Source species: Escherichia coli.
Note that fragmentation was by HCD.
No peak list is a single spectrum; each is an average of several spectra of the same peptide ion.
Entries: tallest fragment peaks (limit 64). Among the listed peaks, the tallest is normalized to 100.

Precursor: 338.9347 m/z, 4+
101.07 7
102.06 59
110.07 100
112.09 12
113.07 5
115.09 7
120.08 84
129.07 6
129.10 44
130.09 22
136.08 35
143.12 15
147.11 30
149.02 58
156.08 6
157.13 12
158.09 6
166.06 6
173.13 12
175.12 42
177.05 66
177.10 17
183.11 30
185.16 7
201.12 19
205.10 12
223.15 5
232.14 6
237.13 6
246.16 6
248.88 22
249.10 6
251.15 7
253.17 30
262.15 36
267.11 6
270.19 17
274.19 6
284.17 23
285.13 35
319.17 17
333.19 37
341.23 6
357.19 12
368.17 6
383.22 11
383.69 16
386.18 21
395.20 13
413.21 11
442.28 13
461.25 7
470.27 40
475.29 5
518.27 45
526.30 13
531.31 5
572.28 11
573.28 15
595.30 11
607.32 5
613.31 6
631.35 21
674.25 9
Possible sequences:
1) LRAEVEELEHK: 0.99
Modified residues: none
Calculated mass: 1351.7096 Da
Intensity explained: 38%
Bond coverage: 7 of 10
Species: Escherichia coli
Order taken from the database: L1-R2, V5-E7
Identified fragments:
102.06 imm E
110.07 imm H
112.09 imm R-NH3
129.10 y_1-H2O
130.09 y_1-NH3
147.11 y_1
253.17 b_2-NH3
270.19 b_2
284.17 y_2
319.17 y_5-H2O²⁺
341.23 b_3
357.19 internal RAE
383.69 y_6-H2O²⁺
395.20 y_3-H2O
413.21 y_3
442.28 a_4
470.27 b_4
526.30 y_4
595.30 b_10-NH3²⁺